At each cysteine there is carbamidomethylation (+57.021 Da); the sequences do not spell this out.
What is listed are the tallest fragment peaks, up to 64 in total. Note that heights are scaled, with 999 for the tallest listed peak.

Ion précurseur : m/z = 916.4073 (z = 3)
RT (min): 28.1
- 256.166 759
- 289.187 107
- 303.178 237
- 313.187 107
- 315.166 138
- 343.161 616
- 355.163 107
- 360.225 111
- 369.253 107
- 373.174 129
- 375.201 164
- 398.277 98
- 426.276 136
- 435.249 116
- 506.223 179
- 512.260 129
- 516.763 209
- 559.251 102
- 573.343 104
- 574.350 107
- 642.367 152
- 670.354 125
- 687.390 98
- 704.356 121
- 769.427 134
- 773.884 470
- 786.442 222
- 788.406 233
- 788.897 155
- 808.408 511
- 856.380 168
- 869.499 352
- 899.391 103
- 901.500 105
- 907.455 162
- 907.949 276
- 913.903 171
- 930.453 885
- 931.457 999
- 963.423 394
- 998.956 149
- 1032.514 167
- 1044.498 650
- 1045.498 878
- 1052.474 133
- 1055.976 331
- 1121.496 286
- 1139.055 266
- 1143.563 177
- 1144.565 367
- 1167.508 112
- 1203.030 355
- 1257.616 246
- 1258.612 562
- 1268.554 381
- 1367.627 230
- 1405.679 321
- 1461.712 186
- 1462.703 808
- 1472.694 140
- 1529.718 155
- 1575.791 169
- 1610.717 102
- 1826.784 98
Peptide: DNIYMNAVDTGWVTDEDPAQHAER [very strong]
PTMs: none; Formula: C116H171N33O43S; Calculated mass: 2746.1929 Da; Source protein: Oxidoreductase, short chain dehydrogenase/reductase family (MXAN_1171, Q1DD42); Protein positions: 456-479
Assignments: y3 +AER 375.201, y4 +H 512.260, y7 +PAQ 808.408, y9 +ED 1052.474, y10 +D 1167.508, y11 +T 1268.554, y12 +V 1367.627, y14 +GW 1610.717, y15 2+ +T 856.380, y16 +D 1826.784, y16 2+ 913.903, y17 2+ +V 963.423, y18 2+ +A 998.956, y19 2+ +N 1055.976, y20 2+ +M 1121.496, y21 2+ +Y 1203.030, b3 +DNI 343.161, b4 +Y 506.223, a3 315.166, int VDTG 373.174
Apparently also in the isolation window: GVVLGFNVNPESGAEAAAK (2+), giving b3 256.166, y3 289.187, y4 360.225, b4 369.253, b6 573.343, y8 704.356, y10 930.453, y11 1044.498, y12 1143.563, y13 1257.616

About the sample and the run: The sample was obtained from Myxococcus xanthus DK 1622. The peptides come from proteins digested with trypsin. Measured on Orbitrap Exploris 480 (HCD).